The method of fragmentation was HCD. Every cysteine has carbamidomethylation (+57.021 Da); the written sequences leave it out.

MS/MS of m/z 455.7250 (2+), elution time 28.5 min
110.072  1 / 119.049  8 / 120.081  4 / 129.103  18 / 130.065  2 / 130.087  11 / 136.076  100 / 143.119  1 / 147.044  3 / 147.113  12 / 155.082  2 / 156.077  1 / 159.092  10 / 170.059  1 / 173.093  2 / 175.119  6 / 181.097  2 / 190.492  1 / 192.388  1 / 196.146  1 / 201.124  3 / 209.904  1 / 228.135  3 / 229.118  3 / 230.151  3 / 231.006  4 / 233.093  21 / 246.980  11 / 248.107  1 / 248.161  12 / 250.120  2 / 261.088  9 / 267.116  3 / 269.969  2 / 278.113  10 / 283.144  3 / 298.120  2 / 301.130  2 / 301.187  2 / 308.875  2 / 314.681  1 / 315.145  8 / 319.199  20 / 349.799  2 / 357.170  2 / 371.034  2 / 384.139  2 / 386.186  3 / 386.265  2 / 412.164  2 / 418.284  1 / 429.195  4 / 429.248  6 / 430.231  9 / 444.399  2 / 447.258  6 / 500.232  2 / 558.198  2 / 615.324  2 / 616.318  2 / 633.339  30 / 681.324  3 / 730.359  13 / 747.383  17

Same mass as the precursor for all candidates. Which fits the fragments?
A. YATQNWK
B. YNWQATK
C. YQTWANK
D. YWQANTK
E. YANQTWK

B - YNWQATK.

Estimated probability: 0.99
What each peak is:
- imm Y, 136.076
- y(5), 633.339
- y(3), 319.199
- y(1)-H2O, 129.103
- y(6), 747.383
- y(6)-NH3, 730.359
- y(1), 147.113
- y(2), 248.161
- y(1)-NH3, 130.087
- imm W, 159.092
- b(2), 278.113
- b(2)-NH3, 261.088
- y(4)-NH3, 430.231
- internal WQ, 315.145
- y(4), 447.258
- y(4)-H2O, 429.248
- y(2)-H2O, 230.151
- internal WQA, 386.186
- y(3)-H2O, 301.187
- a(2), 250.120
- y(5)-NH3, 616.318
- internal AT-H2O, 155.082
- internal NW, 301.130
- internal AT, 173.093
- y(5)-H2O, 615.324